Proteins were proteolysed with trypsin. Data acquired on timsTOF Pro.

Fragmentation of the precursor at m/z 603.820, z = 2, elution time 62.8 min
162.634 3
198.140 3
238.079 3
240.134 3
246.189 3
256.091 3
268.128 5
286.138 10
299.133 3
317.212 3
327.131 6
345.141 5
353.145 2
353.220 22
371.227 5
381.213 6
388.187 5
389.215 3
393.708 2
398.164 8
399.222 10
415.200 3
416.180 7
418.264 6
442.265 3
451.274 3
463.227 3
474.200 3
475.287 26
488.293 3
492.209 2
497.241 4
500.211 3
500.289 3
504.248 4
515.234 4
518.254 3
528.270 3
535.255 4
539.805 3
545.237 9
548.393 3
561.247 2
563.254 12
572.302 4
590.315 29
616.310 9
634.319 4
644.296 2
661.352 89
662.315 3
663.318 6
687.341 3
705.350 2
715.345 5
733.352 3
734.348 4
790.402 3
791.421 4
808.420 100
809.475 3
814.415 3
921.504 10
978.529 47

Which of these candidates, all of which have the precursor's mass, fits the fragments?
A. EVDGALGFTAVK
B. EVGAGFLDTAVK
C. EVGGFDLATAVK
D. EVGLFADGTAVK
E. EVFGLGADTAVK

Answer: D

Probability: 99%
Ion assignments: {"268.128": "b3-H2O", "286.138": "b3", "345.141": "ADGT internal", "371.227": "a4", "381.213": "b4-H2O", "399.222": "b4", "418.264": "y4", "475.287": "y5", "572.302": "y6-H2O", "590.315": "y6", "661.352": "y7", "790.402": "y8-H2O", "808.420": "y8", "921.504": "y9", "978.529": "y10"}